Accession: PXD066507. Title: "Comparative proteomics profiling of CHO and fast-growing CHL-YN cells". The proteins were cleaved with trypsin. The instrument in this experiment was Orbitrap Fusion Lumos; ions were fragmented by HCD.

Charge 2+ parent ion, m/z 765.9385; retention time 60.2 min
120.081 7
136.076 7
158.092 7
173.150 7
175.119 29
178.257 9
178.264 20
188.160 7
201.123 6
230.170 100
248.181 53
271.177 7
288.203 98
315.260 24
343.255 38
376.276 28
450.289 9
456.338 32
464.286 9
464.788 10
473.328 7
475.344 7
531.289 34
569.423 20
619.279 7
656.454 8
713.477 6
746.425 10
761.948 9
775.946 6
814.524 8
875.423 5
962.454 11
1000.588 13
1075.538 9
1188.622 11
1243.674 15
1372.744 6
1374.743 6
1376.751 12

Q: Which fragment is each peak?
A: 175.119 y1 +R | 288.203 y2 +L | 531.289 y5 +GAD | 875.423 y9 | 962.454 y10 +S | 1075.538 y11 +L | 1188.622 y12 +L | 343.255 b1 +(tmt)-L | 456.338 b2 +L | 569.423 b3 +L | 656.454 b4 +S | 713.477 b5 +G | 814.524 b6 +T | 1000.588 b8 +AD | 1243.674 b11 +GAD | 158.092 y1-NH3 | 271.177 y2-NH3 | 315.260 a1 | 201.123 internal LS | 230.170 whole tag

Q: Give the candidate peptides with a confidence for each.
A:
* (tmt)-LLLSGTADGADLR	firm, 99%

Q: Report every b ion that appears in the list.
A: b1, b2, b3, b4, b5, b6, b8 and b11.